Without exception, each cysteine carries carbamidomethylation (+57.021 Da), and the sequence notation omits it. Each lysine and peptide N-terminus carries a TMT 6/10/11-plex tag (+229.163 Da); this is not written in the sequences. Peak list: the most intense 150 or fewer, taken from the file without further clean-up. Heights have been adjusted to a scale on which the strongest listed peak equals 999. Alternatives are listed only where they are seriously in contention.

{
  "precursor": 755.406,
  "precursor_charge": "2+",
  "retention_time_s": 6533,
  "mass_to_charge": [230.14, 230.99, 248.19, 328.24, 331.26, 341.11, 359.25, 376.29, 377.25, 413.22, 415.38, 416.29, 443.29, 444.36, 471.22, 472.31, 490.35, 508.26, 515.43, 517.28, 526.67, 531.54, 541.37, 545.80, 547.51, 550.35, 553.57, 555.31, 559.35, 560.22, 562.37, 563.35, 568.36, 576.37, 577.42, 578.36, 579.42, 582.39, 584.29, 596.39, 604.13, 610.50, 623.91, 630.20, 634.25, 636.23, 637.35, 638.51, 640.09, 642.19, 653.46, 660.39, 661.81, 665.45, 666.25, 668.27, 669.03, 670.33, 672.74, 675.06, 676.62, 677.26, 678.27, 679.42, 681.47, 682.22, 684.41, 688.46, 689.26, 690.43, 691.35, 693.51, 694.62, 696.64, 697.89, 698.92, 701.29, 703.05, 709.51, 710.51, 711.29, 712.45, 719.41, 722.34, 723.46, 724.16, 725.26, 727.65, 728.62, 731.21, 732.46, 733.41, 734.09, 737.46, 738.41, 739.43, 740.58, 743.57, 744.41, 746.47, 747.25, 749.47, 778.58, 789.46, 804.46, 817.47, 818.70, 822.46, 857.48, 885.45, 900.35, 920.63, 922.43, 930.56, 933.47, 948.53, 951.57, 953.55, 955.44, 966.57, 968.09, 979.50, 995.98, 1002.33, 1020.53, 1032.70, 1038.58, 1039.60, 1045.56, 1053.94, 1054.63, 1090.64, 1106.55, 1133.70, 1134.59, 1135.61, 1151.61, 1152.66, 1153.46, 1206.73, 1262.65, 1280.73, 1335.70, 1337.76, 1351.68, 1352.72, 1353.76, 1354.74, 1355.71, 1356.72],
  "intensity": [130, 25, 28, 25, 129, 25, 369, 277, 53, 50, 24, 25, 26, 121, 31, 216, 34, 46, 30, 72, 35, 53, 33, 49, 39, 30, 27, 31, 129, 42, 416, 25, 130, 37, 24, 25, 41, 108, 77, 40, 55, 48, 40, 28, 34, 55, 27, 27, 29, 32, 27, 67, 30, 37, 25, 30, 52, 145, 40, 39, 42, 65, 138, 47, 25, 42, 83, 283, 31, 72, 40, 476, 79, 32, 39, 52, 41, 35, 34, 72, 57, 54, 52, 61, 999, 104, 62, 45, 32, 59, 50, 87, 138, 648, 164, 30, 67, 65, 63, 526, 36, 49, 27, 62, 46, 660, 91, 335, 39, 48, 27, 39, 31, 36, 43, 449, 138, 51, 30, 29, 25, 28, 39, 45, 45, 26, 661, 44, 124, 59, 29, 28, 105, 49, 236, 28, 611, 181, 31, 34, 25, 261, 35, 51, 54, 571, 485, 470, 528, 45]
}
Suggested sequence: EISEEMWK
Estimated confidence: confident
Elemental formula: C62[13C]8H110N12[15N]2O20S
Cleavages seen: 7 of 7
Taxon: Mus musculus
Residues whose order the peaks leave open: none
Ions assigned: 1038.58 y6+; 817.47 b5+; 1151.61 y7+; 746.47 precursor-H2O++; 693.51 y3+; 948.53 b6+; 562.37 y2+; 359.25 b1+; 822.46 y4+; 688.46 b4+; 376.29 y1+; 1134.59 b7+; 472.31 b2+; 1152.66 y7+ 13C; 670.33 b4-H2O+; 951.57 y5+; 331.26 a1+; 559.35 b3+; 444.36 a2+; 1106.55 a7+; 694.62 y3+ 13C; 377.25 y1+ 13C; 804.46 y4-H2O+; 1020.53 y6-H2O+; 1039.60 y6+ 13C; 560.22 b3+ 13C; 930.56 b6-H2O+; 541.37 b3-H2O+; 1135.61 b7+ 13C; 563.35 y2+ 13C

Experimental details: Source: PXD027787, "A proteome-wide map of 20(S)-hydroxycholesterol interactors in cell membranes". The sample was prepared from Mus musculus. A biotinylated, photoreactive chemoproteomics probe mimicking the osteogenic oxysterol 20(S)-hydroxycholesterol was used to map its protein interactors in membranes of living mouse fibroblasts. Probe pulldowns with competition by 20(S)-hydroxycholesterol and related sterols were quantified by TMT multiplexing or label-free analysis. Sample conditions: strain: NIH3T3; material: cell lysate; extract: biotinylated 20(S)-hydroxycholesterol probe pulldown; method: TMT6plex labelling, real-time search. Cleavage enzyme: trypsin. Ion dissociation was performed by CID. The fragment scans are low resolution (about ±0.5 m/z).